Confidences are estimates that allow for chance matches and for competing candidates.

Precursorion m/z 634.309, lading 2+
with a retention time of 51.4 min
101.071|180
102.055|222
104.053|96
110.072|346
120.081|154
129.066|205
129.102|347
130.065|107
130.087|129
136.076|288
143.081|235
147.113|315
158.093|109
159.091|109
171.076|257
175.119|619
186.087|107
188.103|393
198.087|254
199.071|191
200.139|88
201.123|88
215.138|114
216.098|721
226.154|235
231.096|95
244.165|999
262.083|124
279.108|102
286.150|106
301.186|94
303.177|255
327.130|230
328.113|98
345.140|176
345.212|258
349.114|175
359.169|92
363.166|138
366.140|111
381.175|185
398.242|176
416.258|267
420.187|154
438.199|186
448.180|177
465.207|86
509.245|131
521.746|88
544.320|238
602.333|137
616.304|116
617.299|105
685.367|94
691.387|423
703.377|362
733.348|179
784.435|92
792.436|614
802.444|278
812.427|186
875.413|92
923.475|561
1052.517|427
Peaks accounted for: 101.071 Q immonium; 102.055 E immonium; 104.053 M immonium; 120.081 F immonium; 158.093 y1-NH3; 175.119 y1; 188.103 a2; 198.087 b2-H2O; 199.071 b2-NH3; 216.098 b2; 231.096 internal TE; 286.150 y2-NH3; 303.177 y2; 327.130 b3-H2O; 328.113 b3-NH3; 345.140 b3; 416.258 y3; 544.320 y4; 691.387 y5; 792.436 y6; 923.475 y7; 1052.517 y8
First choice: NTEMTFQIQR - confident
Modified residues: none
Molecular formula: C53H86N16O18S
Backbone bonds with an ion: 8 of 9

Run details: Enzyme: trypsin. Data were collected with HCD fragmentation on Q Exactive HF.